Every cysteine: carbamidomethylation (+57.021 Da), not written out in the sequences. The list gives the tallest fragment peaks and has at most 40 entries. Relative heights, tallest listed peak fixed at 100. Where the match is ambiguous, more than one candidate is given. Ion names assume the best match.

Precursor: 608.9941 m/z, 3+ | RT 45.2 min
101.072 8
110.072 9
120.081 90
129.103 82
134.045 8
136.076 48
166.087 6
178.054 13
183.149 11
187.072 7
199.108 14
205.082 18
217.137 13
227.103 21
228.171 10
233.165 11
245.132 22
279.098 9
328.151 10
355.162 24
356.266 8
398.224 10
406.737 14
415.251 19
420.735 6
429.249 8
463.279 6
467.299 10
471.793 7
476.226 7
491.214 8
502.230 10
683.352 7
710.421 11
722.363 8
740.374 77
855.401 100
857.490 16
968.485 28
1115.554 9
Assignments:
mz,ion
134.045,y1
683.352,y5
740.374,y6
855.401,y7
968.485,y8
1115.554,y9
228.171,b2
356.266,b3
710.421,b6
857.490,b7
429.249,b7²⁺
722.363,y6-H2O
420.735,b7-NH3²⁺
199.108,internal PE-CO
227.103,internal PE
355.162,internal PEQ
476.226,internal DGFR
502.230,internal PEQF
101.072,immonium Q
120.081,immonium F
Likeliest peptide: KVKPEQFIDGFRVFD
Probability: 99%
Precursor mass error: +1.9 ppm
Explained intensity: 58%
Backbone bonds with an ion: 8 of 14
Order not shown by the fragments: K1-V2, P4-Q6, F11-F14

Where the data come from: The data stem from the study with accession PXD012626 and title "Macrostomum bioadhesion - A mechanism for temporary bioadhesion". This one is from Macrostomum lignano. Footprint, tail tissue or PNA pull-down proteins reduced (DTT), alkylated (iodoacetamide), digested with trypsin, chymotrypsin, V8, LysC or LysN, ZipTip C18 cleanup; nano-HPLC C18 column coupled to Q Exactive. The enzyme used for digestion was Lys-N. Instrument: Q Exactive, HCD.